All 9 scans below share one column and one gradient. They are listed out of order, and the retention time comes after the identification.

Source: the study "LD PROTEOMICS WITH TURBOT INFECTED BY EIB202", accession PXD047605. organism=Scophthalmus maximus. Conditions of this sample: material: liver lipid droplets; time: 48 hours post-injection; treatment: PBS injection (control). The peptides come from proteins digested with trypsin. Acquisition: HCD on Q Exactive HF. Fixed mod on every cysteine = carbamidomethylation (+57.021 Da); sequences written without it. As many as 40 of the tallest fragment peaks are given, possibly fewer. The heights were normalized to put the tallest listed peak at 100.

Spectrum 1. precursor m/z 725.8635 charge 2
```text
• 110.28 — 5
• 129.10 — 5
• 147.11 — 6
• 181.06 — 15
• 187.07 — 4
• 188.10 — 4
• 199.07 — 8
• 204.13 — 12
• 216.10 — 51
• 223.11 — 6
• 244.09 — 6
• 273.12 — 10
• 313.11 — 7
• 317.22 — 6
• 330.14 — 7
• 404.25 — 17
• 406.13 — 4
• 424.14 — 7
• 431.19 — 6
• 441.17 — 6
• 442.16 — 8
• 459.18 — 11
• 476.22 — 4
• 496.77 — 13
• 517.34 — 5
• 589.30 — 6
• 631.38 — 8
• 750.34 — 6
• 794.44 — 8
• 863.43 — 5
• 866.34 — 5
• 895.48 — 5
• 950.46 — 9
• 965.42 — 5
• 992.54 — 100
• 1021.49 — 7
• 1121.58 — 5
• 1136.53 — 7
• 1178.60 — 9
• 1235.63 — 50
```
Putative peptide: SQGGEPTYNISLGK
Assignment confidence: fairly confident, 95%
Explained peaks: y1 = 147.11; y2 = 204.13; y3 = 317.22; y4 = 404.25; y5 = 517.34; y6 = 631.38; y7 = 794.44; y9 = 992.54; y9^2+ = 496.77; y10 = 1121.58; y11 = 1178.60; y12 = 1235.63; b2 = 216.10; b3 = 273.12; b4 = 330.14; b5 = 459.18; y1-18 = 129.10; b2-17 = 199.07; b4-17 = 313.11; b5-18 = 441.17; b5-17 = 442.16; a2 = 188.10; a5 = 431.19; int(GE) = 187.07; int(GGE) = 244.09; int(PTYN) = 476.22
RT: 26.2 min

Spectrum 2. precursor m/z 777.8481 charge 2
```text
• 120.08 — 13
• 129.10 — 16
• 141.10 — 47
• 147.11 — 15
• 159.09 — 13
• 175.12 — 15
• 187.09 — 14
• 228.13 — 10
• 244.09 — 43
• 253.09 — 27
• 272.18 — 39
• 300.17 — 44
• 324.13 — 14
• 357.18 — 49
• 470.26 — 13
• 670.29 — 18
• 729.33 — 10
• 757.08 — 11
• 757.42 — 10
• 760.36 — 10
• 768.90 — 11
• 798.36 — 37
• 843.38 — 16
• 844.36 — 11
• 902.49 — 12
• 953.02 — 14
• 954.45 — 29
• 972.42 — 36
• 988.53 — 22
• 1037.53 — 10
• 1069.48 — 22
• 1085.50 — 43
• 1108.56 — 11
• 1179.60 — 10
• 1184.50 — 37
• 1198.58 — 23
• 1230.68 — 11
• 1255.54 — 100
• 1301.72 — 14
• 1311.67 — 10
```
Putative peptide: LWADN(+0.98)GVQSCFTR
Assignment confidence: fairly confident, 90%
Explained peaks: y1 = 175.12; y5 = 670.29; y6 = 798.36; y8 = 954.45; y9 = 1069.48; y10 = 1184.50; y11 = 1255.54; b2 = 300.17; a2 = 272.18; int(VQ) = 228.13; Imm-F = 120.08; Imm-W = 159.09
RT: 38.3 min

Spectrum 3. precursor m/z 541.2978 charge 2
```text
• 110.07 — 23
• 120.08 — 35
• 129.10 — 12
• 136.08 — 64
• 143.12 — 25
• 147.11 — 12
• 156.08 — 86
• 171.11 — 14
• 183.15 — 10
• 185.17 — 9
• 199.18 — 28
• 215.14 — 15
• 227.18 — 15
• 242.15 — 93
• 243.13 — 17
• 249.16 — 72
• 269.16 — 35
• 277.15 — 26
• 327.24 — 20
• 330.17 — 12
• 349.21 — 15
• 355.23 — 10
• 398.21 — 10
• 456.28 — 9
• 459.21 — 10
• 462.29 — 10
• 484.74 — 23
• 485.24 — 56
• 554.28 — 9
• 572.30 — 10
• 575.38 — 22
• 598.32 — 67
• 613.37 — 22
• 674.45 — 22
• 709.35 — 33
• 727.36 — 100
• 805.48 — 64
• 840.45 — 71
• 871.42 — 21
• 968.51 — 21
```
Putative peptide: AGLLELSELH
Assignment confidence: confident, 99%
Explained peaks: y1 = 156.08; y2 = 269.16; y3 = 398.21; y4 = 485.24; y5 = 598.32; y6 = 727.36; y7 = 840.45; b3 = 242.15; b4 = 355.23; y6-18 = 709.35; a4 = 327.24; int(GL-28) = 143.12; int(GL) = 171.11; int(LL-28) = 199.18; int(LL) = 227.18; int(ELS) = 330.17; int(ELSE) = 459.21; Imm-H = 110.07
RT: 52.1 min

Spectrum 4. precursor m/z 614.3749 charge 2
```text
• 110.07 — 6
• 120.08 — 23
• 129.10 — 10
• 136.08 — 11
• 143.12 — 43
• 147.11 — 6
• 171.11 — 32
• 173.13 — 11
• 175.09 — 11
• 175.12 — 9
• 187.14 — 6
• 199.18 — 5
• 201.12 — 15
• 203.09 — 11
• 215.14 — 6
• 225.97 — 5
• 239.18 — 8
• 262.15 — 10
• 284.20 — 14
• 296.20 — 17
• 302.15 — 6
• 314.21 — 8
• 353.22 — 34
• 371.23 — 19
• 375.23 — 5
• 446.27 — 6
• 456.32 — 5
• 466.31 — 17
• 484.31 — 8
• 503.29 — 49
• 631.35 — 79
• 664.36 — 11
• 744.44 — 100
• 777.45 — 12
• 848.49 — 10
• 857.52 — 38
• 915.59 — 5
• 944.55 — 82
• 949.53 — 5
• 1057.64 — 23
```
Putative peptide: GILSLIQGAISR
Assignment confidence: confident, 99%
Explained peaks: y1 = 175.12; y2 = 262.15; y3 = 375.23; y4 = 446.27; y5 = 503.29; y6 = 631.35; y7 = 744.44; y8 = 857.52; y9 = 944.55; y10 = 1057.64; b2 = 171.11; b3 = 284.20; b5 = 484.31; b4-18 = 353.22; b5-18 = 466.31; a2 = 143.12; a5 = 456.32; int(LS-28) = 173.13; int(LS) = 201.12; int(ILS-18) = 296.20; int(ILS) = 314.21
RT: 74.9 min

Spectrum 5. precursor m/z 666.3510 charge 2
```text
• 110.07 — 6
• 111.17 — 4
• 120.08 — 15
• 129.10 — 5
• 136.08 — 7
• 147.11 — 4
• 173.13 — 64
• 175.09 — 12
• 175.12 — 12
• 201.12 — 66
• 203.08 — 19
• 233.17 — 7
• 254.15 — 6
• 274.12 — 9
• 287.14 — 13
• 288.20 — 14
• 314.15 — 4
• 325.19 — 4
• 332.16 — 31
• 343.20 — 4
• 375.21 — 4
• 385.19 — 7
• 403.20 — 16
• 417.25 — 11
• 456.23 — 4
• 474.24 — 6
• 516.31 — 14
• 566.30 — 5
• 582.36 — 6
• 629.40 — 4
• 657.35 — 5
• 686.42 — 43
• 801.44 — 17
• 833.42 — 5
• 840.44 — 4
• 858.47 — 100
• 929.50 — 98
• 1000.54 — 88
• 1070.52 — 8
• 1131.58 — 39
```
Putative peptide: SLMAAGDGLVELR
Assignment confidence: confident, 99%
Explained peaks: y1 = 175.12; y2 = 288.20; y3 = 417.25; y4 = 516.31; y6 = 686.42; y7 = 801.44; y8 = 858.47; y9 = 929.50; y10 = 1000.54; y11 = 1131.58; y11^2+ = 566.30; b2 = 201.12; b3 = 332.16; b4 = 403.20; b5 = 474.24; b3-18 = 314.15; b4-18 = 385.19; b5-18 = 456.23; a2 = 173.13; a4 = 375.21; prec-18^2+ = 657.35; int(MA-28) = 175.09; int(MA) = 203.08; int(MAA) = 274.12
RT: 49.7 min

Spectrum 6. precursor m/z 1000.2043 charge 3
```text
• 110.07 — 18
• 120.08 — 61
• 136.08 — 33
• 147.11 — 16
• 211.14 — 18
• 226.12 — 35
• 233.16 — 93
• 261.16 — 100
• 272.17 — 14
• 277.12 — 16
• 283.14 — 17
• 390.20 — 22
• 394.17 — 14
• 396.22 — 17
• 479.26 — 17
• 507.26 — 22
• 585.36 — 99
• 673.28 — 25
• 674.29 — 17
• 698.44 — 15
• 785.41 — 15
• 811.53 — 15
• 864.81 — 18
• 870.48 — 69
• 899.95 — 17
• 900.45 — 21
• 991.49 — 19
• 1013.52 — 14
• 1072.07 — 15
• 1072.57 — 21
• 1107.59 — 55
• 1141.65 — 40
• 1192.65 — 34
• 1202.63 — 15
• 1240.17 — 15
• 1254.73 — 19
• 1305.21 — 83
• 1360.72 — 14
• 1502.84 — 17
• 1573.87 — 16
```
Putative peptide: IFEPQGIAFVDAHATFLSNELLPLVEK
Assignment confidence: confident, 99%
Explained peaks: y1 = 147.11; y5 = 585.36; y6 = 698.44; y7 = 811.53; y10 = 1141.65; y11 = 1254.73; y13 = 1502.84; y14 = 1573.87; y19^2+ = 1072.07; y20^2+ = 1107.59; y22^2+ = 1192.65; y24^2+ = 1305.21; y24^3+ = 870.48; b2 = 261.16; b3 = 390.20; b7 = 785.41; y25-18^2+ = 1360.72; a2 = 233.16; int(LP) = 211.14; int(PQ) = 226.12; int(FE) = 277.12; int(PQG) = 283.14; int(PQGI) = 396.22; Imm-H = 110.07; Imm-F = 120.08; y19^2+ iso1 = 1072.57
RT: 83.3 min

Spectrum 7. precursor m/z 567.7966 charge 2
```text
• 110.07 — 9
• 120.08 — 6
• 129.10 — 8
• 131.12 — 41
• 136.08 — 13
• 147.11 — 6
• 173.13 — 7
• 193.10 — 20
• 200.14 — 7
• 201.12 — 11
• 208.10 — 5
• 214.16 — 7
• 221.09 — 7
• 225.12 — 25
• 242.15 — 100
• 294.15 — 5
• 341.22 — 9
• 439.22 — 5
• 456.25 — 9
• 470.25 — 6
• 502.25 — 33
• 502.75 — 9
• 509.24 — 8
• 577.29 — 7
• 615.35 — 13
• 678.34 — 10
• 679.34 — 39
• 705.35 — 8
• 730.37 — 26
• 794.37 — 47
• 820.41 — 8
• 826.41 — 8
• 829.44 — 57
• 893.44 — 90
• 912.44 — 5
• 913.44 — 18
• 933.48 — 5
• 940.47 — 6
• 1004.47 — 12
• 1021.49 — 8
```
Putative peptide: IQVDIGGGTM(+15.99)K
Assignment confidence: confident, 99%
Explained peaks: y1 = 147.11; y2 = 294.15; y5 = 509.24; y7 = 679.34; y8 = 794.37; y9 = 893.44; y10 = 1021.49; b2 = 242.15; b3 = 341.22; b4 = 456.25; y1-18 = 129.10; y7-64 = 615.35; y8-64 = 730.37; y9-64 = 829.44; y10-17 = 1004.47; b2-17 = 225.12; b4-17 = 439.22; a2 = 214.16
RT: 18.6 min

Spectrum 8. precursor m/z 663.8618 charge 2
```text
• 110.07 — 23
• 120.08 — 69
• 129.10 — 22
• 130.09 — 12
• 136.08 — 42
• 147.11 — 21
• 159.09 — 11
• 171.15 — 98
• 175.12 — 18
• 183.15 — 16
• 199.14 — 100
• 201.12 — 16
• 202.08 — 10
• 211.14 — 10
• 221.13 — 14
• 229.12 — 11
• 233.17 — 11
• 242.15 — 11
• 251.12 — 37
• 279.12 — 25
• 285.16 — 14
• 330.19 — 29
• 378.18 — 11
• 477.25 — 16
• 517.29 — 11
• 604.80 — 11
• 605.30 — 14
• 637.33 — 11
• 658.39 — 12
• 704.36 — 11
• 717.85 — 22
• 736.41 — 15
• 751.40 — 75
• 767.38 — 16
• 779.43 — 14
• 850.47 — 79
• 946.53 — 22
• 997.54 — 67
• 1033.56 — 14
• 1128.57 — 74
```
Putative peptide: VVMFVSFEQIK
Assignment confidence: confident, 99%
Explained peaks: y1 = 147.11; y4 = 517.29; y6 = 751.40; y7 = 850.47; y8 = 997.54; y9 = 1128.57; b2 = 199.14; b3 = 330.19; b4 = 477.25; y1-18 = 129.10; y1-17 = 130.09; a2 = 171.15; int(QI) = 242.15; int(MF-28) = 251.12; int(MF) = 279.12; int(VMF) = 378.18; Imm-F = 120.08
RT: 62.3 min

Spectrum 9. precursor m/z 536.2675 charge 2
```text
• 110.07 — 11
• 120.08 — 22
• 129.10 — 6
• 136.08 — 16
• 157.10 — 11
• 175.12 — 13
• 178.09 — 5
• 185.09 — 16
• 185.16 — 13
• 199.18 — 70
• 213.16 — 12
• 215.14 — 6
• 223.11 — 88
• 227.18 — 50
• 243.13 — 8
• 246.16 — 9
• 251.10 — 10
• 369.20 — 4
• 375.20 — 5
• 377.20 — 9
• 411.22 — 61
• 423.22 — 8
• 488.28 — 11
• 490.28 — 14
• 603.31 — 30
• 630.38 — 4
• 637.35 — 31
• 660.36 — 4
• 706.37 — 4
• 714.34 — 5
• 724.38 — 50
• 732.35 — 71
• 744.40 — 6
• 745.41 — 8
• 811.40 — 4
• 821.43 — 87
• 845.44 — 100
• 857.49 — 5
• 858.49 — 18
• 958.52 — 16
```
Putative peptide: SYPSFLAMR
Assignment confidence: confident, 99%
Explained peaks: y1 = 175.12; y3 = 377.20; y4 = 490.28; y5 = 637.35; y6 = 724.38; y7 = 821.43; y7^2+ = 411.22; b2 = 251.10; y6-18 = 706.37; a2 = 223.11; int(PS-28) = 157.10; int(PS) = 185.09; Imm-F = 120.08; Imm-Y = 136.08
RT: 45.2 min